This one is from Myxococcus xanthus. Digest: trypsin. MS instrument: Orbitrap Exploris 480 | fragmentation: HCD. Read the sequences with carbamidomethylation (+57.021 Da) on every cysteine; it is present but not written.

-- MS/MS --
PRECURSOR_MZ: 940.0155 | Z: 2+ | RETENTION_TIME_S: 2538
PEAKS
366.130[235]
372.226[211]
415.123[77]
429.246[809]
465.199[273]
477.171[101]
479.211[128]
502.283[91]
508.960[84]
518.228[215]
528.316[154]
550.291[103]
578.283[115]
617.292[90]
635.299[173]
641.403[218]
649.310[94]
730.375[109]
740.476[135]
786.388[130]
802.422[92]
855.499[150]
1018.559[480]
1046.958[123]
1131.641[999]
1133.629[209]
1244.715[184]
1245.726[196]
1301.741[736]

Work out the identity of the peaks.
int. SYD at 366.130 | y3 at 372.226 | y4 at 429.246 | b4 at 465.199 | int. SYDL at 479.211 | y5 at 528.316 | a5 at 550.291 | b5 at 578.283 | b6-H2O at 617.292 | b6 at 635.299 | y6 at 641.403 | b7-H2O at 730.375 | y7 at 740.476 | y8 at 855.499 | y9 at 1018.559 | y10 at 1131.641 | y11 at 1244.715 | y11+i at 1245.726 | y12 at 1301.741

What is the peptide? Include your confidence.
VSYDLGILYDVLVGPQK 99%

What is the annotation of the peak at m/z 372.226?
You are looking at y3 at m/z 372.226, which corresponds to the last 3 residues (PQK), charge 1+.

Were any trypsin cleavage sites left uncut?
Count: 0.